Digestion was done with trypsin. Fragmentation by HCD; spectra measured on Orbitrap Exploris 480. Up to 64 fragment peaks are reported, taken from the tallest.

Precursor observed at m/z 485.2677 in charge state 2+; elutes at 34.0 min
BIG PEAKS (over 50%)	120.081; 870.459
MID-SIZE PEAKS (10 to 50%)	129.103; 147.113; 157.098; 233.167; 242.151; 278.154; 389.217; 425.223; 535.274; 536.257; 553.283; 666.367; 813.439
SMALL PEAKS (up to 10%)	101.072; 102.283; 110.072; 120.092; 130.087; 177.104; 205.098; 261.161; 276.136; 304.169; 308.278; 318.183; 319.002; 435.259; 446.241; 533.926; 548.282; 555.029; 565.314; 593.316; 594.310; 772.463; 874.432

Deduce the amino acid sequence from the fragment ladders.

Taking the precursor at m/z 485.2677 with its charge of 2+, we get a neutral mass of 968.521 Da.

The y ladder begins at 19.018 (water plus a proton) and is read from the C-terminus:
y1 147.113: +128.095 = K
y2 278.154: +131.041 = M
y3 425.223: +147.069 = F
y4 553.283: +128.060 = Q
y5 666.367: +113.084 = L/I
y6 813.439: +147.072 = F
y7 870.459: +57.020 = G
How far from the last y ion to MH+? 99.07 = V

Starting from a proton (1.007), the b series reads from the N-terminus:
b(n) 157.098: +156.091 = a gap (could be R, or G + V, in either order)
b(n) 304.169: +147.071 = F

The matching sequence is VGFLQFMK, which has a calculated mass of 968.515 Da. The mass differences alone cannot distinguish L from I.

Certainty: confident
Fragment matches: {"imm Q": 101.072, "imm F": 120.081, "a2": 129.103, "y1-NH3": 130.087, "y1": 147.113, "b2": 157.098, "int. GF-CO": 177.104, "int. GF": 205.098, "int. FL-CO": 233.167, "int. LQ": 242.151, "int. FL": 261.161, "int. QF": 276.136, "y2": 278.154, "b3": 304.169, "int. GFL": 318.183, "int. FLQ": 389.217, "y3": 425.223, "int. GFLQ": 446.241, "y4-H2O": 535.274, "y4-NH3": 536.257, "y4": 553.283, "y5": 666.367, "y6": 813.439, "y7": 870.459}